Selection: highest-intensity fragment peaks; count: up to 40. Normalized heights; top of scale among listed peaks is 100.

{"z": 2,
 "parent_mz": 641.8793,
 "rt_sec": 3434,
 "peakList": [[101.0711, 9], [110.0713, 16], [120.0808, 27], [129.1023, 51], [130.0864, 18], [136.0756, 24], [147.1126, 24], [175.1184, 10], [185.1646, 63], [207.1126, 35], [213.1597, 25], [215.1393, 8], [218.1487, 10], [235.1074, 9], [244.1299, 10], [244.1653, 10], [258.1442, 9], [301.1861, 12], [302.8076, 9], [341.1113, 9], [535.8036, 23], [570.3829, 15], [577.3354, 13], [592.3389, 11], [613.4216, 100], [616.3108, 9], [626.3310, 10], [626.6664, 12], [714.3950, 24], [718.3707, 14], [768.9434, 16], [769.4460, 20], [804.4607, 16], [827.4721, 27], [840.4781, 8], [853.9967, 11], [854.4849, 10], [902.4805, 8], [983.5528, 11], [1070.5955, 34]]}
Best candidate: VLSGVLHYLGPK [secure, 99%]
Modifications: none
Formula: C61H99N15O15
Calculated monoisotopic mass: 1281.7445 Da
Share of listed intensity explained: 52%
Cleavages seen: 9 of 11
From protein: Gem (Nuclear organelle) associated protein 4 (Gemin4, Q6P6L6)
Residues: 498-509
Taxon: Mus musculus
Observed mass: 1281.744 Da
Assigned peaks: {"a2": 185.1646, "y1-H2O": 129.1023, "y10": 1070.5955, "y7": 827.4721, "b2": 213.1597, "immonium Y": 136.0756, "y1": 147.1126, "y6": 714.3950, "y10++": 535.8036, "y1-NH3": 130.0864, "immonium H": 110.0713, "y5": 577.3354, "y3": 301.1861, "y9": 983.5528, "y11++": 592.3389, "y2": 244.1653, "internal-SGV": 244.1299, "internal-LSG": 258.1442}

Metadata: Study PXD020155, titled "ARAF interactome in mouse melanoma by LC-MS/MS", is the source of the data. This sample is of Mus musculus origin. Conditions of this sample: strain: NRAS-mutated mouse melanoma cells; material: cultured melanoma cells; medium: HAM F-12 with 10% fetal bovine serum; extract: anti-ARAF immunoprecipitation, on-bead tryptic digest. The digestion used trypsin. The peptide ions were fragmented by HCD; the mass spectrometer was Q Exactive HF-X.